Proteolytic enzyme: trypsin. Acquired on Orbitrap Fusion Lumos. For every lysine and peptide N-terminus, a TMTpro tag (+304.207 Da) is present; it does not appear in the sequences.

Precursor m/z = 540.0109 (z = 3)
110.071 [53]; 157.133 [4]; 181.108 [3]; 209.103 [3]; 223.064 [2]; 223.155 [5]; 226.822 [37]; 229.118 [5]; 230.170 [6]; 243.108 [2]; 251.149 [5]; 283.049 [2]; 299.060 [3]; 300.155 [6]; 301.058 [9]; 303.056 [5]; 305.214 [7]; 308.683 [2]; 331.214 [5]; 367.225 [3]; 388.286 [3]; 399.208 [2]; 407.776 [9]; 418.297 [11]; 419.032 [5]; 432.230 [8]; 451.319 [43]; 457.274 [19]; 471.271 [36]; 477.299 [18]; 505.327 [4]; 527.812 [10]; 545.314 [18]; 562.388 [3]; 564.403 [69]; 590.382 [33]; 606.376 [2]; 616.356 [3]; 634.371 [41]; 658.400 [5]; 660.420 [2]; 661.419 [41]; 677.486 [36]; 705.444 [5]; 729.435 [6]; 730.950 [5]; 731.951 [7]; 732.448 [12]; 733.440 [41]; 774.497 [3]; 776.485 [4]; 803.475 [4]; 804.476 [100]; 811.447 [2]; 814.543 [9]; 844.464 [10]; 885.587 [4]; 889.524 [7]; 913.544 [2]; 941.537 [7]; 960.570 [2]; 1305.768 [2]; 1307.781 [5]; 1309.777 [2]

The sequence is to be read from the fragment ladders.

The precursor appears at m/z 540.0109 with charge 3+; its neutral mass is 1617.011 Da.

Stepping through the y ions from the C-terminus, beginning from water plus a proton (19.018):
y1 451.319: +432.301 = K(+304.21)
y2 564.403: +113.084 = L/I
y3 677.486: +113.083 = L/I
y4 814.543: +137.057 = H
y5 885.587: +71.044 = A
Subtracting the last y ion from MH+: 732.43 = a gap, left open

With a proton (1.007) as the starting point, the b ladder from the N-terminus reads:
b1 418.297: +417.290 = L/I with the terminal +304.21
b2 505.327: +87.030 = S
b3 634.371: +129.044 = E
b4 733.440: +99.069 = V
b5 804.476: +71.036 = A
b6 941.537: +137.061 = H
From the final b ion to the full peptide (MH+, water subtracted): 658.47 = a gap, left open

This spectrum was matched to LSEVAHLLK, which has a computed mass of 1617.011 Da. The ladders do not distinguish L from I.

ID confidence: firm, 99%
Fragment annotation: 110.071 (imm H), 181.108 (int(AH-CO)), 209.103 (int(AH)), 223.155 (int(HL-CO)), 229.118 (int(EV)), 251.149 (int(HL)), 300.155 (int(EVA)), 305.214 (intact tag), 407.776 (y4^2+), 418.297 (b1), 451.319 (y1), 471.271 (b6^2+), 505.327 (b2), 527.812 (b7^2+), 564.403 (y2), 606.376 (a3), 616.356 (b3-H2O), 634.371 (b3), 677.486 (y3), 705.444 (a4), 733.440 (b4), 776.485 (a5), 804.476 (b5), 814.543 (y4), 885.587 (y5), 913.544 (a6), 941.537 (b6)